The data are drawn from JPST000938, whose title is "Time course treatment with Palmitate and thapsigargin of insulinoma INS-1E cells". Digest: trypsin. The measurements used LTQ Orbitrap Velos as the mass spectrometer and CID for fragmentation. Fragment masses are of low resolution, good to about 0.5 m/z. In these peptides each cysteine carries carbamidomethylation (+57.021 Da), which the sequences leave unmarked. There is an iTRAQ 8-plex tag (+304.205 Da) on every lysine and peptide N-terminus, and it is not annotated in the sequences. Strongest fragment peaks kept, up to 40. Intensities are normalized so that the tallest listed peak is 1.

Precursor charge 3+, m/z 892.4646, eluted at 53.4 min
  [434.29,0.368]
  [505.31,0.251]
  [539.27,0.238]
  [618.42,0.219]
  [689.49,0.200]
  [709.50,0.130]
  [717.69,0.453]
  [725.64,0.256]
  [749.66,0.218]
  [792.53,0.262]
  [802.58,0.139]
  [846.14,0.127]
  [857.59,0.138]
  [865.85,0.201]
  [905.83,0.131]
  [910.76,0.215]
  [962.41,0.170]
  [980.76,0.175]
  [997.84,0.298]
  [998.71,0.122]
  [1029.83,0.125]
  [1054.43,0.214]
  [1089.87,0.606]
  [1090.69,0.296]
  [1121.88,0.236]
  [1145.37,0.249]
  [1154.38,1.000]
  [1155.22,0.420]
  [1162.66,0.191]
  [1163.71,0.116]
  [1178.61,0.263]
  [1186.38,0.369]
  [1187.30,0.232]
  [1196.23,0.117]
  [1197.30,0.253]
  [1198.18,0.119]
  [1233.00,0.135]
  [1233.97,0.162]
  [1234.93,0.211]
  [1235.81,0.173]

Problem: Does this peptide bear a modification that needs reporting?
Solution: Yep: oxidation on M14.

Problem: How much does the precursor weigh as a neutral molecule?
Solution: Neutral mass = 3 × (m/z − 1.00728) = 2674.372 Da.

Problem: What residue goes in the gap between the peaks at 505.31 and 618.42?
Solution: A residue mass of 113.08, that of leucine or isoleucine (L/I), matches the observed gap of 113.11.

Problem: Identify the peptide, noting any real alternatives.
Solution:
  EALALCTDRDLQEM[+15.9949]GIPLGPR	99%

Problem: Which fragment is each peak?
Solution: b1 (434.29) | b2 (505.31) | y5 (539.27) | b3 (618.42) | b4 (689.49) | y7 (709.50) | b10^2+ (725.64) | y13^2+ (749.66) | b5 (802.58) | b12^2+ (846.14) | y15^2+ (857.59) | b13^2+ (910.76) | b6 (962.41) | y18^2+ (1029.83) | y20^2+ (1121.88) | b8 (1178.61)

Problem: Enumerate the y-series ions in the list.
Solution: y5, y7, y13, y15, y18 and y20.